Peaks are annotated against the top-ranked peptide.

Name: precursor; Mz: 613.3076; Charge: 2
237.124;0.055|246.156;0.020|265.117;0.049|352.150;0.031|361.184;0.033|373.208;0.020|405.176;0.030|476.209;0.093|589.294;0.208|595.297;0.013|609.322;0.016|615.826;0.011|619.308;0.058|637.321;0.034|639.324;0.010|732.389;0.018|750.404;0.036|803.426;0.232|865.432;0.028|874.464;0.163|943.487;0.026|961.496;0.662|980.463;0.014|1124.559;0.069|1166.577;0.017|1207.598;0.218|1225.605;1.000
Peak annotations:
- y2, 246.156
- y7, 961.496
- y8, 1124.559
- b2, 265.117
- b7, 980.463
- a2, 237.124
- prec, 1225.605
Interpretation: TYC[+57.0215]RANK[+86.0368]AR
Estimated confidence: tentative, 40%
Neutral mass: 1224.601 Da

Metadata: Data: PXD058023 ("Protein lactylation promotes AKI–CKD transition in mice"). Sample from Mus musculus. Protein cleavage by trypsin. The data come from timsTOF Pro. Charge deconvolution was applied to those fragments whose charge was readable.